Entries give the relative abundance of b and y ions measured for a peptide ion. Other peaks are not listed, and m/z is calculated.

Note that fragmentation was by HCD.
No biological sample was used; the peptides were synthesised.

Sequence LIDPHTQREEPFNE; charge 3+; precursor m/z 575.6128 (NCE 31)
pk 148.060 54.0 [y(1)]
pk 227.175 38.0 [b(2)]
pk 262.103 38.0 [y(2)]
pk 342.202 30.0 [b(3)]
pk 506.225 22.0 [y(4)]
pk 610.307 57.0 [b(10)(2+)]
pk 643.792 36.0 [y(10)(2+)]
pk 658.833 41.0 [b(11)(2+)]
pk 692.318 100.0 [y(11)(2+)]
pk 732.367 40.0 [b(12)(2+)]
pk 749.831 17.0 [y(12)(2+)]
pk 789.389 23.0 [b(13)(2+)]
pk 806.374 13.0 [y(13)(2+)]
pk 920.411 3.0 [y(7)]
pk 1048.469 4.0 [y(8)]
pk 1149.517 14.0 [y(9)]
pk 1219.607 9.0 [b(10)]

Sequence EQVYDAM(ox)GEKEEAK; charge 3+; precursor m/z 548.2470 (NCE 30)
pk 147.113 7.0 [y(1)]
pk 218.150 15.0 [y(2)]
pk 258.108 12.0 [b(2)]
pk 347.193 2.0 [y(3)]
pk 357.177 2.0 [b(3)]
pk 395.701 1.0 [y(7)(2+)]
pk 469.218 6.0 [y(8)(2+)]
pk 476.235 3.0 [y(4)]
pk 504.737 29.0 [y(9)(2+)]
pk 562.250 51.0 [y(10)(2+)]
pk 604.330 4.0 [y(5)]
pk 635.267 3.0 [b(5)]
pk 643.782 100.0 [y(11)(2+)]
pk 693.316 48.0 [y(12)(2+)]
pk 733.373 1.0 [y(6)]
pk 748.814 6.0 [b(13)(2+)]
pk 790.394 9.0 [y(7)]
pk 937.430 4.0 [y(8)]
pk 1008.467 4.0 [y(9)]
pk 1123.494 5.0 [y(10)]

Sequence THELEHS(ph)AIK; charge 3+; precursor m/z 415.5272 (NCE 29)
pk 147.113 100.0 [y(1)]
pk 239.114 95.0 [b(2)]
pk 260.197 12.0 [y(2)]
pk 318.149 22.0 [y(5)(2+)]
pk 331.234 10.0 [y(3)]
pk 368.156 40.0 [b(3)]
pk 374.175 31.0 [b(6)(2+)]
pk 457.674 18.0 [b(7)(2+)]
pk 481.241 19.0 [b(4)]
pk 498.232 10.0 [y(4)]
pk 503.734 8.0 [y(8)(2+)]
pk 610.283 37.0 [b(5)]
pk 635.291 9.0 [y(5)]

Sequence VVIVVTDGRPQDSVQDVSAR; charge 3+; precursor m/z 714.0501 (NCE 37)
pk 175.119 22.0 [y(1)]
pk 199.144 96.0 [b(2)]
pk 246.156 4.0 [y(2)]
pk 312.228 48.0 [b(3)]
pk 333.188 6.0 [y(3)]
pk 411.297 13.0 [b(4)]
pk 432.257 55.0 [y(4)]
pk 547.283 4.0 [y(5)]
pk 601.294 7.0 [y(11)(2+)]
pk 675.342 8.0 [y(6)]
pk 679.345 2.0 [y(12)(2+)]
pk 707.855 100.0 [y(13)(2+)]
pk 765.369 16.0 [y(14)(2+)]
pk 774.410 3.0 [y(7)]
pk 815.893 55.0 [y(15)(2+)]
pk 861.442 35.0 [y(8)]
pk 865.427 87.0 [y(16)(2+)]
pk 914.961 66.0 [y(17)(2+)]
pk 971.503 49.0 [y(18)(2+)]
pk 976.469 6.0 [y(9)]
pk 1021.037 3.0 [y(19)(2+)]
pk 1104.528 2.0 [y(10)]
pk 1201.581 31.0 [y(11)]

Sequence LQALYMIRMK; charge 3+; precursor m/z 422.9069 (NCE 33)
pk 147.113 19.0 [y(1)]
pk 242.150 23.0 [b(2)]
pk 274.173 2.0 [y(4)(2+)]
pk 278.153 7.0 [y(2)]
pk 313.187 18.0 [b(3)]
pk 339.693 6.0 [y(5)(2+)]
pk 421.225 32.0 [y(6)(2+)]
pk 434.254 23.0 [y(3)]
pk 477.767 11.0 [y(7)(2+)]
pk 513.285 10.0 [y(8)(2+)]
pk 547.338 62.0 [y(4)]
pk 577.315 3.0 [y(9)(2+)]
pk 678.379 99.0 [y(5)]
pk 841.442 100.0 [y(6)]
pk 954.526 23.0 [y(7)]
pk 1025.563 4.0 [y(8)]

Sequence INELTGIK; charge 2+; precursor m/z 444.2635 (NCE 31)
pk 147.113 21.0 [y(1)]
pk 228.134 15.0 [b(2)]
pk 260.197 9.0 [y(2)]
pk 317.218 18.0 [y(3)]
pk 357.177 12.0 [b(3)]
pk 418.266 36.0 [y(4)]
pk 531.350 25.0 [y(5)]
pk 628.330 4.0 [b(6)]
pk 660.393 50.0 [y(6)]
pk 741.414 2.0 [b(7)]
pk 774.436 100.0 [y(7)]

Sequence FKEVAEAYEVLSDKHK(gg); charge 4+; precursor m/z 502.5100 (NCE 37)
pk 261.156 25.0 [y(1)]
pk 276.171 18.0 [b(2)]
pk 288.163 2.0 [b(5)(2+)]
pk 321.172 2.0 [y(4)(2+)]
pk 352.684 4.0 [b(6)(2+)]
pk 364.688 13.0 [y(5)(2+)]
pk 388.203 3.0 [b(7)(2+)]
pk 398.215 79.0 [y(2)]
pk 405.213 20.0 [b(3)]
pk 421.230 30.0 [y(6)(2+)]
pk 470.764 17.0 [y(7)(2+)]
pk 504.282 17.0 [b(4)]
pk 526.310 43.0 [y(3)]
pk 534.256 3.0 [b(9)(2+)]
pk 535.285 15.0 [y(8)(2+)]
pk 575.319 23.0 [b(5)]
pk 616.817 10.0 [y(9)(2+)]
pk 641.337 25.0 [y(4)]
pk 652.336 5.0 [y(10)(2+)]
pk 704.361 20.0 [b(6)]
pk 728.369 100.0 [y(5)]
pk 775.398 25.0 [b(7)]
pk 841.453 64.0 [y(6)]
pk 938.462 4.0 [b(8)]
pk 940.521 26.0 [y(7)]
pk 1067.504 5.0 [b(9)]
pk 1069.564 6.0 [y(8)]

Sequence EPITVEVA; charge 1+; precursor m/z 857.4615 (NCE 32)
pk 189.123 16.7 [y(2)]
pk 227.103 16.7 [b(2)]
pk 340.187 22.2 [b(3)]
pk 441.234 88.9 [b(4)]
pk 540.303 66.7 [b(5)]
pk 669.345 100.0 [b(6)]

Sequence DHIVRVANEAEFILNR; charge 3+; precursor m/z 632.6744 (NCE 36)
pk 175.119 27.0 [y(1)]
pk 253.093 100.0 [b(2)]
pk 289.162 4.0 [y(2)]
pk 311.177 14.0 [b(5)(2+)]
pk 360.711 3.0 [b(6)(2+)]
pk 366.177 16.0 [b(3)]
pk 402.246 29.0 [y(3)]
pk 453.251 3.0 [b(8)(2+)]
pk 515.330 24.0 [y(4)]
pk 517.773 13.0 [b(9)(2+)]
pk 553.291 11.0 [b(10)(2+)]
pk 617.812 5.0 [b(11)(2+)]
pk 621.347 3.0 [b(5)]
pk 662.398 46.0 [y(5)]
pk 716.389 5.0 [y(12)(2+)]
pk 765.923 41.0 [y(13)(2+)]
pk 791.452 32.0 [b(7)]
pk 822.465 74.0 [y(14)(2+)]
pk 862.478 20.0 [y(7)]
pk 905.495 8.0 [b(8)]
pk 991.521 4.0 [y(8)]
pk 1034.538 4.0 [b(9)]
pk 1105.575 4.0 [b(10)]

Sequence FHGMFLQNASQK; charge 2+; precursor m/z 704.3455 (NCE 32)
pk 147.113 15.0 [y(1)]
pk 275.171 5.0 [y(2)]
pk 285.135 100.0 [b(2)]
pk 342.156 29.0 [b(3)]
pk 362.203 15.0 [y(3)]
pk 431.207 1.0 [b(7)(2+)]
pk 433.241 10.0 [y(4)]
pk 473.197 9.0 [b(4)]
pk 488.229 1.0 [b(8)(2+)]
pk 523.747 1.0 [b(9)(2+)]
pk 547.283 14.0 [y(5)]
pk 620.265 7.0 [b(5)]
pk 630.811 32.0 [y(11)(2+)]
pk 675.342 12.0 [y(6)]
pk 733.349 8.0 [b(6)]
pk 788.426 10.0 [y(7)]
pk 861.408 5.0 [b(7)]
pk 935.495 15.0 [y(8)]
pk 975.451 2.0 [b(8)]
pk 1046.488 3.0 [b(9)]
pk 1066.535 8.0 [y(9)]
pk 1123.556 52.0 [y(10)]
pk 1133.520 3.0 [b(10)]